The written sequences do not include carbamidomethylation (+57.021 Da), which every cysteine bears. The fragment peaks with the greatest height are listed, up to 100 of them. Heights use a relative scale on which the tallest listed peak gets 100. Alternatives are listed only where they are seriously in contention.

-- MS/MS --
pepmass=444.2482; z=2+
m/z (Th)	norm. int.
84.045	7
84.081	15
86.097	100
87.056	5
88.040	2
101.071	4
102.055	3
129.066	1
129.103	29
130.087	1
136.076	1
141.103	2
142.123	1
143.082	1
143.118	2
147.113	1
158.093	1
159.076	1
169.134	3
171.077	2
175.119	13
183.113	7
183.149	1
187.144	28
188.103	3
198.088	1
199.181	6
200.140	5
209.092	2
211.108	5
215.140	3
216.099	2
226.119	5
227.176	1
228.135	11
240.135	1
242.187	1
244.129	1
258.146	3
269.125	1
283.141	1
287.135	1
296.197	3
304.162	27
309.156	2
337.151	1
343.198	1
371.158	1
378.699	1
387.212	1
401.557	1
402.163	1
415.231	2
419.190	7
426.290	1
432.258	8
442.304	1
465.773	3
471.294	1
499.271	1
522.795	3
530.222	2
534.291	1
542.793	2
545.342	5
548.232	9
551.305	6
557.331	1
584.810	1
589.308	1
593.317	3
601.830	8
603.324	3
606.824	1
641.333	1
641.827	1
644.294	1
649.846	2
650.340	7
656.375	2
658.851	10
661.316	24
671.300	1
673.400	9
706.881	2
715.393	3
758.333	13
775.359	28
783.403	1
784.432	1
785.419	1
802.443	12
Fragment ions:
y(1)	175.119
y(2)	304.162
y(3)	432.258
y(4)	545.342
b(2)	228.135
y(1)-NH3	158.093
y(2)-NH3	287.135
y(3)-NH3	415.231
b(2)-NH3	211.108
a(2)	200.140
imm E-H2O	84.045
imm K-NH3	84.081
imm L/I	86.097
imm D	88.040
imm E	102.055
First choice: (+42.01)-GKDLKER [0.99]
PTMs: acetylation on the N-terminus
Chemical formula: C37H66N12O13
Calculated mass: 886.4872 Da
Precursor error: -6.1 ppm
Explained intensity: 39%
Precursor neutral mass: 886.482 Da

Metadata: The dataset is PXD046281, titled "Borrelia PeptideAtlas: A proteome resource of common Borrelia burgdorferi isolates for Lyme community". Organism(s): Borreliella burgdorferi. The sample: run type: fraction series; strain: B31-5A4; extract: total proteome, high pH reversed-phase fractionation; fraction: fraction 6.